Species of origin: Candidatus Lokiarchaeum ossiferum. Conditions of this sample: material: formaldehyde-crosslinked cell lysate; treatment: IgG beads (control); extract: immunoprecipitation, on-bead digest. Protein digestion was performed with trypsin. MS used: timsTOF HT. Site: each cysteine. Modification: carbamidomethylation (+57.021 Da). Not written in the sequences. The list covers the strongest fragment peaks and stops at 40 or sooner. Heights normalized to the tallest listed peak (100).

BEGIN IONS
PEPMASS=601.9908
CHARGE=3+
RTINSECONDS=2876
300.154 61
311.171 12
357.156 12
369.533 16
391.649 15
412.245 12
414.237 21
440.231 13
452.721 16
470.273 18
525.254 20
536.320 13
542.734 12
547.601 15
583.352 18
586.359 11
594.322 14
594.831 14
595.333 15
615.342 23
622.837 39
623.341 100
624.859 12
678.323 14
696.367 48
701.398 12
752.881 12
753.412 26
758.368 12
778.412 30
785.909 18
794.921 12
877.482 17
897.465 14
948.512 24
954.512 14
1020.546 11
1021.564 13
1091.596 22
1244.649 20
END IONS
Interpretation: DAILFGPAAAVYENKPK, very strong
Modifications: none | Mass error: -3.4 ppm | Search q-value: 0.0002 | Protein match: NAD(P)H-quinone oxidoreductase subunit I, chloroplastic (NEF87_000190, A0ABY6HK54) | Species: Candidatus Lokiarchaeum | Order not shown by the fragments: D1-I3, P7-A9, E13-K17
Interpreted peaks: 300.154 = b3, 311.171 = int PAAA, 594.322 = y11^2+, 615.342 = y5, 622.837 = y12^2+, 696.367 = y13^2+, 778.412 = y6, 877.482 = y7, 948.512 = y8, 1244.649 = y12